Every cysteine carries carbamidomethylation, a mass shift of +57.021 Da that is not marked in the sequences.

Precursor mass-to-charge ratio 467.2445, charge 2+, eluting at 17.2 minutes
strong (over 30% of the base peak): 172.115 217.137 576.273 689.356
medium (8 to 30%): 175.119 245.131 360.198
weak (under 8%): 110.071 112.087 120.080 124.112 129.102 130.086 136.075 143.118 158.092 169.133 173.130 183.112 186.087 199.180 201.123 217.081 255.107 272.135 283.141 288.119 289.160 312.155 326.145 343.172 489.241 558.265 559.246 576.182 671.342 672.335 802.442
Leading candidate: MIISEANR
P(correct): 99%
Chemical formula: C38H68N12O13S
Measured neutral mass: 932.474 Da
Order taken from the database: none
Peaks accounted for:
- imm(R-NH3), 112.087
- y1-NH3, 158.092
- y1, 175.119
- int(IS-H2O), 183.112
- int(AN), 186.087
- int(IS), 201.123
- int(SE), 217.081
- a2, 217.137
- b2, 245.131
- y2-NH3, 272.135
- int(SEA), 288.119
- y2, 289.160
- y3-NH3, 343.172
- y3, 360.198
- y4, 489.241
- y5-H2O, 558.265
- y5-NH3, 559.246
- y5, 576.273
- y6-H2O, 671.342
- y6-NH3, 672.335
- y6, 689.356
- y7, 802.442

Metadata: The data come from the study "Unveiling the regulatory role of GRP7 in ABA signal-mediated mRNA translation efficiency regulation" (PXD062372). Sample organism: Arabidopsis thaliana. Experimental condition: material: seedlings, 3 days old; strain: Col-0; genotype: pACTIN2::FLAG-eL18y transgenic; extract: anti-FLAG immunoprecipitate; method: in-gel digest, nanoLC-MS/MS Q Exactive. The protein sample was treated with trypsin for digestion. The fragmentation method was HCD.